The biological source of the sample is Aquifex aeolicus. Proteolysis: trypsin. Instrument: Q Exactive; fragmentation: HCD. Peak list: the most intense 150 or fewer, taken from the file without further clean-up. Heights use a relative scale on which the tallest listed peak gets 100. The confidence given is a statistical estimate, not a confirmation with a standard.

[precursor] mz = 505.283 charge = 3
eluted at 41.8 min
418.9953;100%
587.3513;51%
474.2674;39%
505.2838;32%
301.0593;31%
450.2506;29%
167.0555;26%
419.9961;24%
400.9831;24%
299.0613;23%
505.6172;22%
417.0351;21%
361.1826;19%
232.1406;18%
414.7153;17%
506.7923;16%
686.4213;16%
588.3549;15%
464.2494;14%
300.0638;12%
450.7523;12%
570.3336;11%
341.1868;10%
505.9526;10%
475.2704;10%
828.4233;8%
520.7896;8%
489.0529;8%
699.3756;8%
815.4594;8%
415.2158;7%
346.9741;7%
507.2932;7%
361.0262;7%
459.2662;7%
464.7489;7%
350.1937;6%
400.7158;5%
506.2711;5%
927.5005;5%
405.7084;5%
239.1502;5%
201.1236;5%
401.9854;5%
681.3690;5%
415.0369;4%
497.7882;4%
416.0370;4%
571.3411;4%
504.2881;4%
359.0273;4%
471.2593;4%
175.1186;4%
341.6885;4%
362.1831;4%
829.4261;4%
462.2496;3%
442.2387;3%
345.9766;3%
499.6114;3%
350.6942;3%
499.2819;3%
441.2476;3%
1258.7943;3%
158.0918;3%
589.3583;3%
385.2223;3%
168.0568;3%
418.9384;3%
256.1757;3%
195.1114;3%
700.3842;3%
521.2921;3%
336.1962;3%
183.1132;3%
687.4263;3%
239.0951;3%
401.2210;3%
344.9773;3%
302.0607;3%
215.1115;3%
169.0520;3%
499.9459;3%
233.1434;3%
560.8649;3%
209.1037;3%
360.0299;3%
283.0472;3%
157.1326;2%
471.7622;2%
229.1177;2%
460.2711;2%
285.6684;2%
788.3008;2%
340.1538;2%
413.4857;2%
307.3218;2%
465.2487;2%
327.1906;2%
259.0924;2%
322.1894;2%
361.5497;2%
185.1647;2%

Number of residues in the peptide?
It has 13 residues.

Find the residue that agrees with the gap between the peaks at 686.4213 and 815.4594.
The match is glutamate (E): gap 129.0381, residue mass 129.0426.

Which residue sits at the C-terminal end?
Arginine, R.

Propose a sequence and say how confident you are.
1) VREGKEEVLIEGR - high, 99%

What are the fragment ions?
y1 175.1186; y2 232.1406; y3 361.1826; y4 474.2674; y5 587.3513; y6 686.4213; y7 815.4594; b2 256.1757; b3 385.2223; b4 442.2387; b5 570.3336; b5²⁺ 285.6684; b6 699.3756; b6²⁺ 350.1937; b7 828.4233; b7²⁺ 414.7153; b8 927.5005; b8²⁺ 464.2494; b9²⁺ 520.7896; y1-NH3 158.0918; y2-NH3 215.1115; b2-NH3 239.1502; b6-H2O 681.3690; b6-H2O²⁺ 341.1868; b7-H2O²⁺ 405.7084; parent-H2O³⁺ 499.2819; parent-NH3³⁺ 499.6114; parent³⁺ 505.2838; internal EV-CO 201.1236; internal EV 229.1177; internal EE 259.0924; y2 iso1 233.1434; b6-H2O²⁺ iso1 341.6885; b6²⁺ iso1 350.6942; y3 iso1 362.1831; b7²⁺ iso1 415.2158; b8²⁺ iso1 464.7489; b8²⁺ iso2 465.2487; y4 iso1 475.2704; parent-NH3³⁺ iso1 499.9459; parent³⁺ iso1 505.6172; parent³⁺ iso2 505.9526; b9²⁺ iso1 521.2921; b5 iso1 571.3411; y5 iso1 588.3549; y5 iso2 589.3583; y6 iso1 687.4263; b6 iso1 700.3842; b7 iso1 829.4261

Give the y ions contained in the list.
y1, y2, y3, y4, y5, y6 and y7.

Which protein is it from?
3-phosphoshikimate 1-carboxyvinyltransferase (aroA, O67494), residues 62 to 74.